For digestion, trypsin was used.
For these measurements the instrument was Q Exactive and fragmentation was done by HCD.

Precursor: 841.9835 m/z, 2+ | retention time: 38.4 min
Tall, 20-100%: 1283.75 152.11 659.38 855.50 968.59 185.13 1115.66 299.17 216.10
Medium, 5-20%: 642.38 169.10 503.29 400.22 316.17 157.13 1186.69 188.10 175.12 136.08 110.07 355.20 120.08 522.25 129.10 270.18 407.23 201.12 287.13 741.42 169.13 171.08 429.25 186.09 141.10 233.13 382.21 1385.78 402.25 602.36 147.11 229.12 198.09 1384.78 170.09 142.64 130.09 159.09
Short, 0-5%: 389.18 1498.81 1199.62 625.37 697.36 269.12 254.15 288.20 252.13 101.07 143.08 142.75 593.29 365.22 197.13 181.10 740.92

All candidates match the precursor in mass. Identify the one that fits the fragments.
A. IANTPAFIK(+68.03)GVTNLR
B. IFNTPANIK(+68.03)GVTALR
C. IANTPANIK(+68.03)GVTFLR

Selected: A, IANTPAFIK(+68.03)GVTNLR.

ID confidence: 99%
Peak annotations: 175.12 y1; 288.20 y2; 402.25 y3; 503.29 y4; 602.36 y5; 659.38 y6; 855.50 y7; 968.59 y8; 1115.66 y9; 1186.69 y10; 1283.75 y11; 642.38 y11^2; 1384.78 y12; 185.13 b2; 299.17 b3; 400.22 b4; 740.92 y13-H2O^2; 741.42 y13-NH3^2; 382.21 b4-H2O; 697.36 b7-H2O; 157.13 a2; 141.10 int. PA-CO; 169.10 int. PA; 186.09 int. AN; 188.10 int. NT-CO; 198.09 int. NT-H2O; 201.12 int. VT; 216.10 int. NT; 254.15 int. K(+68.03)G; 269.12 int. ANT-H2O; 287.13 int. ANT; 316.17 int. PAF; 429.25 int. PAFI; 625.37 int. PAFIK(+68.03); 120.08 imm F; 1385.78 y12 13C